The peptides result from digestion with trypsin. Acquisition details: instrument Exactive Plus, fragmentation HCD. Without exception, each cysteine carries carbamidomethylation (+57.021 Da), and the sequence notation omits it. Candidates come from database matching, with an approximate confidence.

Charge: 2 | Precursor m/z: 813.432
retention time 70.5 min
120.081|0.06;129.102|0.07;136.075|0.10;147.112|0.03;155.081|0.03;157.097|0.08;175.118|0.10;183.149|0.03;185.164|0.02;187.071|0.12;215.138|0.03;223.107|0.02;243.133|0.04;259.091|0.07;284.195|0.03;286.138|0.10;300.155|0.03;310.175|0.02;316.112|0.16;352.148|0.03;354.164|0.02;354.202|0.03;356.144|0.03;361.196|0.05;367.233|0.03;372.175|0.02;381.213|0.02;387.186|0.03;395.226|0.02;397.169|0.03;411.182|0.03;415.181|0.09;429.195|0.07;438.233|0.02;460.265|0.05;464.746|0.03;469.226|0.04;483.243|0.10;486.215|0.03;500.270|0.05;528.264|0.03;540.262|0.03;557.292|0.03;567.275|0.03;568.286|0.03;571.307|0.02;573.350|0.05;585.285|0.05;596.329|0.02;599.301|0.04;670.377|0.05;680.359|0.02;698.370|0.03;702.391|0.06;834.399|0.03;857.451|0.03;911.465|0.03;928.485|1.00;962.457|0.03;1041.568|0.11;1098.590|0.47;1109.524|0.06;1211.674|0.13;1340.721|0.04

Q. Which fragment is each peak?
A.
y1: 175.118
y2: 361.196
y3: 460.265
y4: 573.350
y5: 702.391
y7: 928.485
y7++: 464.746
y8: 1041.568
y9: 1098.590
y10: 1211.674
y11: 1340.721
b2: 157.097
b3: 286.138
b4: 415.181
b5: 528.264
b6: 585.285
b7: 698.370
y7-NH3: 911.465
b4-H2O: 397.169
b6-H2O: 567.275
b7-H2O: 680.359
a2: 129.102
a4: 387.186
a5: 500.270
a6: 557.292
a7: 670.377
internal-GE: 187.071
internal-EL-CO: 215.138
internal-EL: 243.133
internal-EE: 259.091
internal-LGL: 284.195
internal-ELG: 300.155
internal-GEE: 316.112
internal-EEL-H2O: 354.164
internal-PEE: 356.144
internal-EEL: 372.175
internal-GEEL: 429.195
internal-LPEE: 469.226

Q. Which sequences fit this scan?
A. VGEELGLPEEIVWR
Confidence: high

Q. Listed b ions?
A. b2, b3, b4, b5, b6 and b7.

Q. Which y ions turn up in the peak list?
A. y1, y2, y3, y4, y5, y7, y8, y9, y10 and y11.